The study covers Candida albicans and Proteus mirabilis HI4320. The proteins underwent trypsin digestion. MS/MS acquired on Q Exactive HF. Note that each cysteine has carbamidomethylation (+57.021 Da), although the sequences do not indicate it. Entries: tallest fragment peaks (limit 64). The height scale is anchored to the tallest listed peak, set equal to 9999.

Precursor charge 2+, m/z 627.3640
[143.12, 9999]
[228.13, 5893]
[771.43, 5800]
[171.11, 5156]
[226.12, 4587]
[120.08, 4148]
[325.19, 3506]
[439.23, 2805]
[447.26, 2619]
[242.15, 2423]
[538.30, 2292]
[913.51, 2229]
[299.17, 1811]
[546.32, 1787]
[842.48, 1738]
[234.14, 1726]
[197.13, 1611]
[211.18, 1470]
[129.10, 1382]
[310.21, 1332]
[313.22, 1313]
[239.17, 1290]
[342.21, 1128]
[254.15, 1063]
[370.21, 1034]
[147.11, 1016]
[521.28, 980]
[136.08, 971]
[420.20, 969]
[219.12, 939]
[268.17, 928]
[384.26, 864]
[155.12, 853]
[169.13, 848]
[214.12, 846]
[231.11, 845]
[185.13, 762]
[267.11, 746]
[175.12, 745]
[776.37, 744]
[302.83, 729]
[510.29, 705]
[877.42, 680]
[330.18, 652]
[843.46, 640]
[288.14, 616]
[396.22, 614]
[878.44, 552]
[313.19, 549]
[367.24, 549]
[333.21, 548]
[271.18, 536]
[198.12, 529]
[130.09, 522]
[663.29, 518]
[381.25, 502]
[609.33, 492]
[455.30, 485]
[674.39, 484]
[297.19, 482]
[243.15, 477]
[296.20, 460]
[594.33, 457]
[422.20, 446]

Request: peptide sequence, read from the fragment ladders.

The neutral mass calculated from the precursor m/z 627.3640 and charge 2+ is 1252.713 Da.

Series: y; read from: C-terminus; start: water plus a proton (19.018):
y1 147.11: +128.09 = K
y2 234.14: +87.03 = S
y3 333.21: +99.07 = V
y4 447.26: +114.05 = N
y5 546.32: +99.06 = V
y6 674.39: +128.07 = Q
y7 771.43: +97.04 = P
y8 842.48: +71.05 = A
y9 913.51: +71.03 = A
Delta (MH+ - last y): 340.21 = a gap that this step does not resolve

b ladder, read from the N-terminal end, beginning with a proton (1.007):
b2 171.11: +170.10 = maybe A + V, or G + L/I; order not shown
b3 228.13: +57.02 = G

Joining the ladders at b 228.13 and y 913.51: 113.09 = L/I

Reading, N- to C-terminus: [170.10]GLAAPQVNVSK (unresolved stretches are given as masses). L is written for L/I.

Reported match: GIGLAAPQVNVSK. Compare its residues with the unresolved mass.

GI accounts for the 170.10 gap (calc. 170.106).
Peptide mass: 1252.714 Da (calculated).

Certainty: 0.99
Fragment annotation: 147.11 y1, 234.14 y2, 333.21 y3, 447.26 y4, 546.32 y5, 674.39 y6, 771.43 y7, 842.48 y8, 913.51 y9, 171.11 b2, 228.13 b3, 129.10 y1-H2O, 130.09 y1-NH3, 143.12 a2, 185.13 int(LA), 198.12 int(PQ-CO), 214.12 int(VN), 226.12 int(PQ), 242.15 int(GLA), 313.19 int(VNV), 325.19 int(PQV), 396.22 int(APQV), 439.23 int(PQVN), 538.30 int(PQVNV)
Another precursor seems to contribute: ASFATLQDMGGR, 2+, precursor 627.30. Ions: 175.12 y1, 420.20 y4, 663.29 y6, 776.37 y7, 877.42 y8